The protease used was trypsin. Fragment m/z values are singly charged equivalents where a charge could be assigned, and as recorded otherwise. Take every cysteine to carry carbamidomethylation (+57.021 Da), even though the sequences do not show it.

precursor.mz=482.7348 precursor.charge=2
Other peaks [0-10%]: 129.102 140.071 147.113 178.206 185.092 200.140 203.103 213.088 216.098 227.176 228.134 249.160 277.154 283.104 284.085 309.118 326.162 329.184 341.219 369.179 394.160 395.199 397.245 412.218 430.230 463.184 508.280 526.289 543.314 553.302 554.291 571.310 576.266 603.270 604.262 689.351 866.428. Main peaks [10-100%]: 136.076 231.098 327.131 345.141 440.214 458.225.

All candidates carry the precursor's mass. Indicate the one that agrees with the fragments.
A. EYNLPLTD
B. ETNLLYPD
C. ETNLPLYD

Answer: B
Tally of matched b and y ions: 0 for A, 5 for B and 3 for C.

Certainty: high
Annotation:
ion	m/z
y3 +YPD	394.16
b2 +ET	231.10
b3 +N	345.14
b4 +L	458.23
b5 +L	571.31
b2-H2O	213.09
b3-H2O	327.13
b4-H2O	440.21
b5-H2O	553.30
a2	203.10
a4	430.23
a5	543.31
NL-CO internal	200.14
TN internal	216.10
LL internal	227.18
NL internal	228.13
LY-CO internal	249.16
LY internal	277.15
TNL internal	329.18
NLL internal	341.22
immonium Y	136.08